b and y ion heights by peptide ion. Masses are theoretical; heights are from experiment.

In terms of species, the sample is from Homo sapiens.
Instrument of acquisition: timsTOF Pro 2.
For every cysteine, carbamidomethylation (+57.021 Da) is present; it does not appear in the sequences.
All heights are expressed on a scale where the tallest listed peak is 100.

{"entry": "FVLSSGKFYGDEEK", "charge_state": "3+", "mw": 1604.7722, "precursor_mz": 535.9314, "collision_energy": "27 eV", "peak_list": [[247.144, 23.2, "b2"], [276.155, 11.6, "y2"], [360.228, 7.5, "b3"], [508.240, 12.2, "y8++"], [520.225, 3.9, "y4"], [534.292, 4.2, "b5"], [577.246, 10.2, "y5"], [580.267, 14.7, "y10++"], [623.783, 17.2, "y11++"], [680.325, 100.0, "y12++"], [729.859, 24.1, "y13++"], [730.341, 16.8, "b13++"], [740.310, 13.9, "y6"], [866.477, 13.1, "b8"], [887.378, 7.1, "y7"], [1072.495, 6.6, "y9"], [1159.527, 13.9, "y10"], [1246.559, 2.1, "y11"]]}

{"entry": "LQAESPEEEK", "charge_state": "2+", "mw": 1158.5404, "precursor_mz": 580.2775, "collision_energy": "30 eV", "peak_list": [[242.150, 57.3, "b2"], [276.155, 84.1, "y2"], [405.198, 58.5, "y3"], [529.262, 59.8, "b5"], [534.241, 56.1, "y4"], [631.293, 61.0, "y5"], [718.325, 100.0, "y6"], [755.357, 14.6, "b7"], [847.368, 56.1, "y7"], [884.400, 14.6, "b8"], [918.405, 93.9, "y8"], [1013.442, 15.9, "b9"], [1046.464, 50.0, "y9"]]}

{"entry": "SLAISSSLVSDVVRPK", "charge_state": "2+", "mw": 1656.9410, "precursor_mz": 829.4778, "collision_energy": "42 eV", "peak_list": [[272.160, 70.8, "b3"], [400.267, 80.0, "y3"], [646.341, 80.0, "b7"], [800.462, 15.4, "y7"], [899.531, 93.8, "y8"], [945.525, 70.8, "b10"], [1012.615, 70.8, "y9"], [1186.679, 100.0, "y11"], [1273.711, 16.9, "y12"], [1386.795, 73.8, "y13"], [1457.832, 81.5, "y14"]]}

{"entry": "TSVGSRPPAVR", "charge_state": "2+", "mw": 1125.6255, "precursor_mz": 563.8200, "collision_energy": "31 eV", "peak_list": [[345.177, 60.7, "b4"], [442.277, 93.7, "y4"], [539.330, 62.0, "y5"], [588.310, 100.0, "b6"], [782.463, 55.7, "y7"], [839.485, 87.4, "y8"], [853.453, 75.9, "b9"], [952.521, 62.0, "b10"]]}

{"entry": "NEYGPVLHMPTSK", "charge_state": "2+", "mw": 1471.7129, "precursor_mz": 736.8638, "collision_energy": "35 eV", "peak_list": [[234.145, 100.0, "y2"], [244.093, 45.9, "b2"], [407.156, 35.5, "b3"], [432.245, 41.5, "y4"], [464.178, 49.6, "b4"], [563.286, 28.1, "y5"], [660.299, 31.1, "b6"], [700.345, 87.4, "y6"], [773.383, 42.2, "b7"], [813.429, 33.3, "y7"], [910.442, 25.9, "b8"], [912.497, 31.9, "y8"], [1009.550, 40.7, "y9"], [1041.482, 33.3, "b9"], [1066.571, 34.1, "y10"], [1138.535, 25.9, "b10"], [1229.635, 19.3, "y11"], [1326.615, 34.1, "b12"]]}